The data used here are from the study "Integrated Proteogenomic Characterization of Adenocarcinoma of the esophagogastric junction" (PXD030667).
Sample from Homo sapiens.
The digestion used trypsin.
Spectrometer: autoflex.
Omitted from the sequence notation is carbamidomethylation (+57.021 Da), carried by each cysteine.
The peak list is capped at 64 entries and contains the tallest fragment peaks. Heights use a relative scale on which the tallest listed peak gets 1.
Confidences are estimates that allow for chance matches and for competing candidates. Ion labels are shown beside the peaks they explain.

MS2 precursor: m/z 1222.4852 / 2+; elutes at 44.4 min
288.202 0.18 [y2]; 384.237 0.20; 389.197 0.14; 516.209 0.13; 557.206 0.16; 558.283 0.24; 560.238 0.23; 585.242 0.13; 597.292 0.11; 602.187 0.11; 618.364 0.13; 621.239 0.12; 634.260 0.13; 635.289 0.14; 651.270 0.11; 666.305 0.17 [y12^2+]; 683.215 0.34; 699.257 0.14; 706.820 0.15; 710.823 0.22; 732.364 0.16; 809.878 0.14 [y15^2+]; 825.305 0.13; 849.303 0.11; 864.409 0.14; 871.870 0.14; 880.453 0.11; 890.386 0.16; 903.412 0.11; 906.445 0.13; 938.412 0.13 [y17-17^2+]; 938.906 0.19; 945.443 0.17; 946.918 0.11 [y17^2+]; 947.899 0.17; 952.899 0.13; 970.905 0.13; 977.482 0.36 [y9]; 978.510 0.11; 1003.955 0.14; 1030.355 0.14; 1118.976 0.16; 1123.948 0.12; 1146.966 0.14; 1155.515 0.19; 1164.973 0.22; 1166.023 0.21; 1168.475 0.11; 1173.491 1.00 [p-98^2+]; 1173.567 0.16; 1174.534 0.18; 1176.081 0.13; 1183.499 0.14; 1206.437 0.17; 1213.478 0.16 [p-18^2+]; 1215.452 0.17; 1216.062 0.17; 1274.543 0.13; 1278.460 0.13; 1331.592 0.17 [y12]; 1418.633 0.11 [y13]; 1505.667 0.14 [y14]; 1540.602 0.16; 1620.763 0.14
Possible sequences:
#1 [Gln->pyro-Glu]-QCS[Phospho]LNCISSGCHTSGDSLELR 0.90
Modified residues: cyclisation to pyroglutamate on the N-terminus and phosphorylation on S3; Chemical formula: C92H151N30O40PS3; Theoretical neutral mass: 2442.9604 Da; Matched intensity: 25%; Bond coverage: 7 of 20; Measured neutral mass: 2442.956 Da